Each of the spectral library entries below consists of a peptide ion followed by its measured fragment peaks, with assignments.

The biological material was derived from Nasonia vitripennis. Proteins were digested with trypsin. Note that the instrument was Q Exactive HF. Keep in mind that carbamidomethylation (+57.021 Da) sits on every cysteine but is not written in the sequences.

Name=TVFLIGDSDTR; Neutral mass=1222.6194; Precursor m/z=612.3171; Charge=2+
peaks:
(186.087 999)|(814.464 848)|(299.170 751)|
(244.165 381)|(86.097 376) = immonium L/I|(927.548 376)|
(129.102 310)|(701.381 292)|(367.233 221)|
(173.128 214) = a2|(201.123 189) = b2|(572.339 175)|
(650.271 165) = y6|(199.180 153)|(763.355 151) = y7|
(571.308 144)|(120.081 136) = immonium F|(169.060 132)|
(276.166 125) = y2|(348.191 119) = b3|(147.112 114)|
(412.256 113)|(136.075 101)|(254.149 99)|
(458.222 98)|(1040.630 98)|(1023.509 97) = y9|
(863.481 97)|(271.176 94)|(357.249 85)|
(200.139 83)|(227.175 79)|(846.443 78)|
(233.164 72)|(668.444 70)|(733.359 70)|
(228.134 68)|(261.159 67)|(226.154 64)|
(876.440 64) = y8|(384.259 58)|(130.086 57)|
(141.065 57)|(684.388 56)|(543.314 56)|
(818.451 51)|(345.138 51)|(243.133 50)|
(478.222 49) = y4|(158.091 45) = y1-NH3|(159.091 45)|
(440.212 45)|(175.118 44) = y1|(341.218 43)|
(553.297 41)|(101.071 41)|(216.098 39)|
(183.113 37) = b2-H2O|(662.321 35)|(548.284 34)|
(395.233 33)|(329.180 33)|(110.071 33)|
(448.256 32)|(272.173 31)|(327.129 30)|
(602.338 27)|(310.177 26)|(491.283 26)|
(864.473 25)|(683.365 25)|(485.307 25)|
(356.219 24)|(340.187 24)|(881.463 24)|
(378.197 24)|(755.371 24)|(215.138 23)|
(211.143 23)|(183.148 22)|(994.560 22)|
(461.278 22) = b4|(705.366 22)|(281.159 22)|
(666.377 21)|(974.542 21)|(443.256 21)|
(604.362 21)|(288.202 20)|(282.144 20)|
(797.451 20)|(890.471 19)|(554.287 19)|
(991.579 19)|(210.123 19)|(296.196 19)|
(442.265 19)|(182.128 19)|(862.463 18)|
(203.121 18)
Certainty: secure

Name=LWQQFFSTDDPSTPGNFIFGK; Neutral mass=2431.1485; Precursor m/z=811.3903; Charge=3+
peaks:
(879.471 999) = y8|(440.239 236) = y8++|(351.203 230) = y3|
(300.170 172) = b2|(204.134 165) = y2|(1164.602 159) = y11|
(980.525 143) = y9|(703.356 134) = b5|(781.480 134)|
(782.416 133) = y7|(814.930 132)|(272.175 132) = a2|
(877.461 130)|(850.425 123) = b6|(896.462 118)|
(1067.551 116) = y10|(428.229 115) = b3|(469.770 114)|
(257.123 111) = internal-QQ|(419.141 109) = internal-STDD|(387.165 105)|
(268.128 104) = internal-PST-H2O|(416.192 102) = internal-PGNF|(764.404 100)|
(1110.527 99)|(780.477 89)|(556.288 87) = b4|
(167.081 84) = internal-PS-H2O|(991.512 82)|(690.870 81)|
(481.757 81) = y9-H2O++|(199.180 80)|(582.807 80) = y11++|
(725.408 78)|(240.097 78)|(634.333 77)|
(332.107 76) = internal-TDD|(1014.503 72)|(464.287 71) = y4|
(945.509 70)|(676.353 70)|(315.143 65) = internal-WQ|
(269.126 63) = internal-PGN|(185.092 63) = internal-PS|(529.278 63) = internal-PGNFI|
(201.123 63)|(175.118 62)|(659.320 62)|
(704.373 61)|(1128.586 61)|(611.353 58) = y5|
(566.207 54)|(1268.571 54) = b10|(667.323 52)|
(443.202 51) = internal-WQQ|(187.086 50)|(286.140 50) = internal-PST|
(534.235 50)|(173.128 50)|(388.196 49)|
(658.333 49)|(1248.625 49)|(851.413 48)|
(576.812 48)|(960.983 48)|(937.455 48) = b7|
(512.248 46)|(1296.609 46)|(1077.523 46)|
(557.284 46)|(284.138 46)|(987.462 45)|
(705.344 45)|(765.396 44) = y7-NH3|(882.458 44)|
(243.132 43)|(728.306 43)|(1146.580 43)|
(965.476 43)|(833.393 43) = b6-NH3|(1049.528 42)|
(675.354 42)|(191.117 41)|(227.174 41)|
(1269.557 41)|(213.086 41) = internal-DP|(647.319 40)|
(239.113 40)|(221.127 40)|(488.230 40)|
(259.091 39)|(1279.632 39) = y12|(713.280 38)|
(859.421 38)|(864.424 38)|(423.200 38) = internal-QFF|
(648.337 38)|(751.361 38)|(963.476 38)|
(832.415 37) = b6-H2O
Certainty: secure